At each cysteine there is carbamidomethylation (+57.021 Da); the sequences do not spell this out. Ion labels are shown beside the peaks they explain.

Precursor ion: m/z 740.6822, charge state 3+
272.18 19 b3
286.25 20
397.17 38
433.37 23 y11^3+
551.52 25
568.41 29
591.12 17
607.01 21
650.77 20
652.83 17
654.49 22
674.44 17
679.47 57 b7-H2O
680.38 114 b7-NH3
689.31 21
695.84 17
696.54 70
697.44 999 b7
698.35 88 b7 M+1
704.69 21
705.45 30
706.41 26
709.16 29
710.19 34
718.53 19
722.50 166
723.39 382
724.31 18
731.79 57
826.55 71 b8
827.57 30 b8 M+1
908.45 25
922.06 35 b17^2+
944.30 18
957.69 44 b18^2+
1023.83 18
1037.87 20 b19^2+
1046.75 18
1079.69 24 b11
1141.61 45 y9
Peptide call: VGDRVAVEPGVTCGRCEACK (90%)
PTMs: only the fixed ones; Monoisotopic mass: 2219.0245 Da; Bonds covered: 8 of 19; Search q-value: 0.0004; Organism: Bacillus subtilis; Precursor neutral mass: 2219.025 Da; Order not shown by the fragments: V1-D3, R4-V7, G10-V11, T12-E17

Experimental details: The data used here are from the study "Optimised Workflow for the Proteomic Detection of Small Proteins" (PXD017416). The sample comes from Bacillus subtilis subsp. subtilis str. 168. Sample conditions: strain: 168 trp+; material: cells; extract: Lys-C digest; method: LTQ Orbitrap Elite, CID. MS/MS fragmentation: CID. Fragments were measured at unit resolution, so match them within 0.5 m/z.